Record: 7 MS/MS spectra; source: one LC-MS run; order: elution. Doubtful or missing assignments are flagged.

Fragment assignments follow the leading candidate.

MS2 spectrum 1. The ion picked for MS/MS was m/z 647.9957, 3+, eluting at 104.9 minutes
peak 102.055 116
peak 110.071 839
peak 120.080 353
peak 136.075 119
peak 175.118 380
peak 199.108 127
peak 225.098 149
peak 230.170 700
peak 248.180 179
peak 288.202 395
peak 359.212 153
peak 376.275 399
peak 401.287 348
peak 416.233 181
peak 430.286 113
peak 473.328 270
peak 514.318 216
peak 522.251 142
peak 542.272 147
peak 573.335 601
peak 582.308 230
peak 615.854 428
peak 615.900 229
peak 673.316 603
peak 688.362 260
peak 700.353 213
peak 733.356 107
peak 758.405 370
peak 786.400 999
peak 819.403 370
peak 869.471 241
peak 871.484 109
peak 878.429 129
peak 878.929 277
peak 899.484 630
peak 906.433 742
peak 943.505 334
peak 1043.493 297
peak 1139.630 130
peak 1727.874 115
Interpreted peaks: y1 at 175.118; y2 at 288.202; y3 at 401.287; y5 at 573.335; y6 at 688.362; y7 at 819.403; y8 at 906.433; y9 at 1043.493; y9++ at 522.251; b1 at 359.212; b2 at 416.233; b4 at 673.316; b5 at 786.400; b6 at 899.484; a5 at 758.405; a6 at 871.484; int. HS at 225.098; imm E at 102.055; imm H at 110.071; intact tag at 230.170
Ranked matches:
1. [+229.1629]-EGPC[+57.0215]LIHSMN[+0.9840]GDLLR (confidence 90%)

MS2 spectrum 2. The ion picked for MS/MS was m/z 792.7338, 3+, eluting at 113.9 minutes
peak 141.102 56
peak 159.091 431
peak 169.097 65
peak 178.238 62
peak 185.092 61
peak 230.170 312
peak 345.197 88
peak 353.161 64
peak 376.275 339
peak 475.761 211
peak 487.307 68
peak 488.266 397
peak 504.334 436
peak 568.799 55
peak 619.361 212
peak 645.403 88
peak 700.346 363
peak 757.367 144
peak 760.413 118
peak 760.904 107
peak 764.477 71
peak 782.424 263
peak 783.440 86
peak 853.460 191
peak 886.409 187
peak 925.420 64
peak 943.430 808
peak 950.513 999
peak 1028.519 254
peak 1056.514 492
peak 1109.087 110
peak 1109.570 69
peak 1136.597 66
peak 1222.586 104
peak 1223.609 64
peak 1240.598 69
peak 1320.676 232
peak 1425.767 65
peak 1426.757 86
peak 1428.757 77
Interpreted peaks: y1 at 376.275; y2 at 504.334; y3 at 619.361; y4 at 782.424; y5 at 853.460; y6 at 950.513; y6++ at 475.761; y7 at 1136.597; y7++ at 568.799; y9 at 1320.676; b3 at 488.266; b5 at 700.346; b6 at 757.367; b7 at 886.409; b8 at 943.430; b9 at 1056.514; b11 at 1240.598; y2-NH3 at 487.307; b8-H2O at 925.420; b11-H2O at 1222.586; a9 at 1028.519; int. PA-CO at 141.102; int. PA at 169.097; int. PS at 185.092; imm W at 159.091; intact tag at 230.170; y4 M+1 at 783.440; b11-H2O M+1 at 1223.609
Ranked matches:
1. [+229.1629]-SGNPN[+0.9840]GEGLPSWPAYDQK[+229.1629] (confidence 99%)

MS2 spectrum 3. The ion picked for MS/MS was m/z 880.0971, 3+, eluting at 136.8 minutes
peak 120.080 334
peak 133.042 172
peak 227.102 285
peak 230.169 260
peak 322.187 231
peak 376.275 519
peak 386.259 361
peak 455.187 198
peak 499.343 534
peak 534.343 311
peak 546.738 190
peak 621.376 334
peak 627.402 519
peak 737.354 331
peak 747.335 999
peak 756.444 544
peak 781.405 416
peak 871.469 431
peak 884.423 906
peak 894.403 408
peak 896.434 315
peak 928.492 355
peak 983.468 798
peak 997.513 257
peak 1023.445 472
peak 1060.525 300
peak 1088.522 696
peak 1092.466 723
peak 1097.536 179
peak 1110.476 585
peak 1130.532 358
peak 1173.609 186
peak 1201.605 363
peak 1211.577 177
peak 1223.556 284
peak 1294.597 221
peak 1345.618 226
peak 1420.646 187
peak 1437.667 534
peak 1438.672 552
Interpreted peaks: y2 at 322.187; y6 at 737.354; y7 at 884.423; y9 at 1097.536; y10 at 1211.577; y12 at 1437.667; b2 at 386.259; b3 at 499.343; b4 at 627.402; b5 at 756.444; b6 at 871.469; b7 at 928.492; b8 at 1088.522; b9 at 1201.605; y12-NH3 at 1420.646; a8 at 1060.525; a9 at 1173.609; int. PE at 227.102; int. PENN at 455.187; imm F at 120.080; imm C(cam) at 133.042; intact tag at 230.169; y12 M+1 at 1438.672
Ranked matches:
1. [+229.1629]-GVLQEN[+0.9840]GC[+57.0215]LPENNVFSQAEFR (confidence 40%)
2. anything else (confidence 60%)

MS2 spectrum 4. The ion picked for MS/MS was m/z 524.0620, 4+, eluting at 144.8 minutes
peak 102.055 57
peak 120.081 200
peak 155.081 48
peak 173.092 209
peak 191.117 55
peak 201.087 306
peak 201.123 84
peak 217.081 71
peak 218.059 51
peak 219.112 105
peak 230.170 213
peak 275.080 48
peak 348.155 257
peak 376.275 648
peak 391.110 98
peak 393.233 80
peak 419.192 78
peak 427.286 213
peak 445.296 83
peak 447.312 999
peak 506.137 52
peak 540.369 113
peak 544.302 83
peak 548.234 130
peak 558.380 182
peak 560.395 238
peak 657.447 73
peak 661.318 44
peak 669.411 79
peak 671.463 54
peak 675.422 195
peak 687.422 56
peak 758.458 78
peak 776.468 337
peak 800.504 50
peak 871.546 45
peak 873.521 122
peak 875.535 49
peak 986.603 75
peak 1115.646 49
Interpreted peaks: y1 at 376.275; y2 at 447.312; y3 at 560.395; y4 at 675.422; y5 at 776.468; y6 at 875.535; b2 at 201.087; b3 at 348.155; b4 at 419.192; b5 at 548.234; b6 at 661.318; y5-H2O at 758.458; b8-H2O++ at 544.302; a2 at 173.092; int. FA-CO at 191.117; int. IS at 201.123; int. TD at 217.081; int. FA at 219.112; int. SK[+229.1629]-H2O at 427.286; int. SK[+229.1629] at 445.296; int. ISK[+229.1629]-H2O at 540.369; int. ISK[+229.1629] at 558.380; int. SK[+229.1629]LV at 657.447; int. ISK[+229.1629]L at 671.463; int. EISK[+229.1629] at 687.422; imm E at 102.055; imm F at 120.081; intact tag at 230.170
Ranked matches:
1. AEFAEISK[+229.1629]LVTDLAK[+229.1629] (confidence 99%)

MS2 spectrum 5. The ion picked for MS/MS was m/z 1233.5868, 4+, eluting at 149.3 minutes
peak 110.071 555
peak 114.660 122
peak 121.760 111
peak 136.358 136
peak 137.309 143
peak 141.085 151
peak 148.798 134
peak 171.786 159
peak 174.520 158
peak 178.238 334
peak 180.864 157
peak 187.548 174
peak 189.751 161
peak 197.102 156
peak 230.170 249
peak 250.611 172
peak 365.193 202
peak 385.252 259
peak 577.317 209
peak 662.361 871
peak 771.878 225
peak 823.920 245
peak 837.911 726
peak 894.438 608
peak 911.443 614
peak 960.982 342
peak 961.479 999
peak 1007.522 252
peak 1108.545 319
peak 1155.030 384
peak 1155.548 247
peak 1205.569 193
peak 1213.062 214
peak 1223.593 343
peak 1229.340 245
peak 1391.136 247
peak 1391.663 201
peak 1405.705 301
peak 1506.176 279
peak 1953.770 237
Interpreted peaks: y3 at 385.252; y6 at 662.361; y9 at 961.479; y10 at 1108.545; y18++ at 1155.030; b3 at 577.317; b6 at 894.438; b7 at 1007.522; b9 at 1223.593; b13++ at 837.911; b14++ at 911.443; b15++ at 960.982; b11-H2O at 1405.705; b12-H2O++ at 771.878; imm H at 110.071; intact tag at 230.170; y18++ M+1 at 1155.548
Ranked matches:
1. [+229.1629]-FAESTEISELSHNFVMVNLEDEEEPK[+229.1629]DEDFSPDGGYIPR at M+1 (confidence 65%)
2. [+229.1629]-FAESTEISELSHNFVMVN[+0.9840]LEDEEEPK[+229.1629]DEDFSPDGGYIPR (confidence 25%)

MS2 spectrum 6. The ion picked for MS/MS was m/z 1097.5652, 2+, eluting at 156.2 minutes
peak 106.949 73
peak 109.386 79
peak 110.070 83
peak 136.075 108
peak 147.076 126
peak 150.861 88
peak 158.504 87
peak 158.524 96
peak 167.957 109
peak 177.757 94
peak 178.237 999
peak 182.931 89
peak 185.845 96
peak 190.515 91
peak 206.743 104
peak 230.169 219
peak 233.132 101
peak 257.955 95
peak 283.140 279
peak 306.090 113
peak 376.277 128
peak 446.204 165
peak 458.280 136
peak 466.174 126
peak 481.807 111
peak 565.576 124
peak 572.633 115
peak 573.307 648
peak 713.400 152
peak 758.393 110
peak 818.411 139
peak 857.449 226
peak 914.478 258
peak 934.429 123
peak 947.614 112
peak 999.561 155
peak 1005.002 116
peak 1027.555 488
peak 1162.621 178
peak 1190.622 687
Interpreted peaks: y1 at 147.076; b2 at 458.280; b3 at 573.307; b5 at 758.393; b6 at 857.449; b7 at 914.478; b8 at 1027.555; b9 at 1190.622; y7-H2O at 818.411; a8 at 999.561; a9 at 1162.621; int. PAN at 283.140; int. YPAN at 446.204; imm Y at 136.075; intact tag at 230.169
Ranked matches:
1. [+229.1629]-LDN[+0.9840]GQVGLYPANYVEAIQ (confidence 90%)

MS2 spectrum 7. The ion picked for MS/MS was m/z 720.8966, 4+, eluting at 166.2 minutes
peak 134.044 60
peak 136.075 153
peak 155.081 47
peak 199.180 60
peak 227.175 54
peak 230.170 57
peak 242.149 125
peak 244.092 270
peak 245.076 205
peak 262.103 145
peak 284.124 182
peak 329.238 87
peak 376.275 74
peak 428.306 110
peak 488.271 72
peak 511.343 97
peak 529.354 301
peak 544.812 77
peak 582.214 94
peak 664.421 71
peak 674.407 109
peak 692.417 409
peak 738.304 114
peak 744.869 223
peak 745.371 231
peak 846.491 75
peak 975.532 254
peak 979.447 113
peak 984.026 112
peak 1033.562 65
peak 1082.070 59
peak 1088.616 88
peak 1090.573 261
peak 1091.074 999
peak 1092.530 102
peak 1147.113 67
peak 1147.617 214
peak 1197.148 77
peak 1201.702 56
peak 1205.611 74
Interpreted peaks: y1 at 134.044; y2 at 262.103; y4 at 488.271; b1 at 329.238; b2 at 428.306; b3 at 529.354; b4 at 692.417; b6 at 846.491; b7 at 975.532; b8 at 1088.616; b9 at 1201.702; b18++ at 1090.573; b19++ at 1147.113; y2-H2O at 244.092; y2-NH3 at 245.076; b3-H2O at 511.343; b4-H2O at 674.407; b18-NH3++ at 1082.070; a4 at 664.421; int. PG at 155.081; int. LL-CO at 199.180; int. LL at 227.175; int. LQ at 242.149; int. PGE at 284.124; imm Y at 136.075; intact tag at 230.170; b18++ M+1 at 1091.074; b19++ M+1 at 1147.617
Ranked matches:
1. [+229.1629]-VVTYPGELLLQGVHDDVDIVLLQD at M+1 (confidence 99%)

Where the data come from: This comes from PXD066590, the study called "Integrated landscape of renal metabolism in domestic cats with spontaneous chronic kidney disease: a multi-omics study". The sample is from Felis catus. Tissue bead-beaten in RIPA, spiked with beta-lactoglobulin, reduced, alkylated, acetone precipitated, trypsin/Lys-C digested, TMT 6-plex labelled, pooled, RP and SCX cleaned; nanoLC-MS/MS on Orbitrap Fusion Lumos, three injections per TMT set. Sample details: material: kidney cortex. Proteolysis: trypsin. Measurements were performed with Orbitrap Fusion Lumos as the instrument.